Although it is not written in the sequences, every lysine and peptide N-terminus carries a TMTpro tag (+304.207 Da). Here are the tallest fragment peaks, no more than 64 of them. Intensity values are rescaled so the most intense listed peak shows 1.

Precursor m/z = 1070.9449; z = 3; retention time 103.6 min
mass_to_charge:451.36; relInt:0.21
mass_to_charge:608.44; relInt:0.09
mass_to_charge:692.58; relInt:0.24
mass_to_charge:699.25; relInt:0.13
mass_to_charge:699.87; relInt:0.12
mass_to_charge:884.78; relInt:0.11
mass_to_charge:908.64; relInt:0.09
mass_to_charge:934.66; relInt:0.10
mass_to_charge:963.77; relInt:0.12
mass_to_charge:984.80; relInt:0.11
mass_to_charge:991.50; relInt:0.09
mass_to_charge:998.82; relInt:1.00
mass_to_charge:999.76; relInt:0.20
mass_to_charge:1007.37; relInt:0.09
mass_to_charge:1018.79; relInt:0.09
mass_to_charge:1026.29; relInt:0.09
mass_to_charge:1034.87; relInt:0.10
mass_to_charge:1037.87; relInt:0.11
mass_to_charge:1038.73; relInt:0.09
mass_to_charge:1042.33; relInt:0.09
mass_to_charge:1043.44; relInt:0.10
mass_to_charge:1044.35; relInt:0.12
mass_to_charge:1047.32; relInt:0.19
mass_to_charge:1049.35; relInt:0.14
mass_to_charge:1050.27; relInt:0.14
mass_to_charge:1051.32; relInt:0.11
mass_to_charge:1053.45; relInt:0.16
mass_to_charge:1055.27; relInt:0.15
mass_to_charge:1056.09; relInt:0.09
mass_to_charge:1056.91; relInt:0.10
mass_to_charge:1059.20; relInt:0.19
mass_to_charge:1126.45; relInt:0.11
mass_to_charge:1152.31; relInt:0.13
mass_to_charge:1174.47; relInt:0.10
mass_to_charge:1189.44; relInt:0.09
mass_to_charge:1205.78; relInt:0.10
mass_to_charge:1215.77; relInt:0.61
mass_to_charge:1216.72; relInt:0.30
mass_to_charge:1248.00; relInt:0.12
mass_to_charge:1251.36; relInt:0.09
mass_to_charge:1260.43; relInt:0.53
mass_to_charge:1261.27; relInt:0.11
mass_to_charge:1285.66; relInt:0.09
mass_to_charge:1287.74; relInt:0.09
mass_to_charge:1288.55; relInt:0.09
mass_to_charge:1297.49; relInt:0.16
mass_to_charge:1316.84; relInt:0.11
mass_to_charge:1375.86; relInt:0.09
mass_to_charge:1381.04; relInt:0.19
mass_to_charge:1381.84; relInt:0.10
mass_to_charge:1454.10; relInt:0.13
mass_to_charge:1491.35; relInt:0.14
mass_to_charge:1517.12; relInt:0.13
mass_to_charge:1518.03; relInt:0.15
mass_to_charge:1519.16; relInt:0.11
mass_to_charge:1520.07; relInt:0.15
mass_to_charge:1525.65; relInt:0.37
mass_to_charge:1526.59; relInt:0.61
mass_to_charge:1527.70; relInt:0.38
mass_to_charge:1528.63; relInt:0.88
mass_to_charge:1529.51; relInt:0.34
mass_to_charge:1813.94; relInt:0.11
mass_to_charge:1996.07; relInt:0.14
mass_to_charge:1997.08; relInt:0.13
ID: PSEVNETILRPLNVEPPLTDLQK
Match confidence: firm, 99%
Modified residues: only the fixed ones
Chemical formula: C131[13C]14H242N32[15N]4O44
Backbone bonds with an ion: 11 of 22
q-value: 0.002
From protein: Cell division cycle 5-like protein (CDC5L, Q99459)
Residues: 548-570
Taxon: Homo sapiens
Neutral mass: 3209.813 Da
Residues whose order the peaks leave open: P1-E3, N5-E6, T7-I8, R10-E15, P17-L18, T19-D20
Assignments:
ion	m/z
y1	451.36
y3	692.58
y5	908.64
y8	1215.77
y8²⁺	608.44
y17²⁺	1126.45
y19²⁺	1248.00
y20²⁺	1297.49
b8	1174.47
b9	1287.74
b15	1996.07
b15²⁺	998.82
b16²⁺	1047.32
b18²⁺	1152.31
b20²⁺	1260.43
b21²⁺	1316.84
b22²⁺	1381.04
b20-H2O²⁺	1251.36
y13²⁺ or b13²⁺	884.78
y8 M+1	1216.72
b15 M+1	1997.08

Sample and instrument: The sample analysed here came from Homo sapiens. Recorded for this sample: strain: HEK293T; material: cultured cells; extract: AHA-labelled newly synthesized proteins, streptavidin enrichment. The digest was prepared with trypsin. Fragmentation was carried out by CID, with Orbitrap Fusion Lumos as the instrument. MS2 resolution: low (0.5 m/z tolerance).